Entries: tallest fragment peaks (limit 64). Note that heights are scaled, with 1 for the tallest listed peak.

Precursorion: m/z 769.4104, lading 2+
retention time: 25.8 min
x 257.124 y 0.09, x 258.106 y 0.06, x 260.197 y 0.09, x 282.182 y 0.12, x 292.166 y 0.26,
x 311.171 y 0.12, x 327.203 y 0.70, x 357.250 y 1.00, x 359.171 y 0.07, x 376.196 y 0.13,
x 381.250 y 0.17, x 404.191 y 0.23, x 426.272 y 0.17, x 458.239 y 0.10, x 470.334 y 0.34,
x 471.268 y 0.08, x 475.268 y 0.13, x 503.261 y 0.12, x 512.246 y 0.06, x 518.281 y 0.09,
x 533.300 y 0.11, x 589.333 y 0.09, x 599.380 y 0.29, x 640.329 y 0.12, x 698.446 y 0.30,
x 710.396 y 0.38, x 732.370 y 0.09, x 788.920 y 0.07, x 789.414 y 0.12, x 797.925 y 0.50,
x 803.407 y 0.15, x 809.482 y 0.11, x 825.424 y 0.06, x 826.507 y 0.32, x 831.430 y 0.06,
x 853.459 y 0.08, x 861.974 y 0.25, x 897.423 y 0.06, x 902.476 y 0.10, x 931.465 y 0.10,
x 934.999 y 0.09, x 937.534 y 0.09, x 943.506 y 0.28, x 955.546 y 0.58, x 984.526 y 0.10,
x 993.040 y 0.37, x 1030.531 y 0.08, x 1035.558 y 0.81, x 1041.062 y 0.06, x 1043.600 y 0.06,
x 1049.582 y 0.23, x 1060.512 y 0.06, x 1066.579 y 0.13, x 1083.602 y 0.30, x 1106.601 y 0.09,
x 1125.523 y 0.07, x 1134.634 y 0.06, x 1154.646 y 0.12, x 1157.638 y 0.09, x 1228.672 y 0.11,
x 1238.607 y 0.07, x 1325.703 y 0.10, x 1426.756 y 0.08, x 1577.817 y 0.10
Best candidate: AGGAFVPIDPAAPAQR (strong)
Modified residues: none
Molecular formula: C69H108N20O20
Precursor mass error: +0.9 ppm
Intensity explained: 19%
Protein match: Non-ribosomal peptide synthetase/polyketide synthase (MXAN_3779, Q1D5W2)
Residues: 10296-10311
Neutral mass: 1536.806 Da
Ion assignments:
- 1035.56: y10
- 710.40: y7
- 404.19: b5
- 376.20: a5
- 475.27: a6
- 503.26: b6
- 518.28: y10(2+)
- 257.12: b4
- 471.27: y4
- 1134.63: y11
- 825.42: y8

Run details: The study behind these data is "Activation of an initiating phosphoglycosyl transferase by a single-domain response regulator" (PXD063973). Sample species: Myxococcus xanthus DK 1622. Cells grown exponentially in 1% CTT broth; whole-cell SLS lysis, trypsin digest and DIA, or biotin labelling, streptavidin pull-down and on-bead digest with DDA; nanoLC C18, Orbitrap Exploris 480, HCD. Sample conditions: strain: DK1622 background; material: cells. The digesting enzyme was trypsin. Spectra were recorded on Orbitrap Exploris 480 using HCD fragmentation.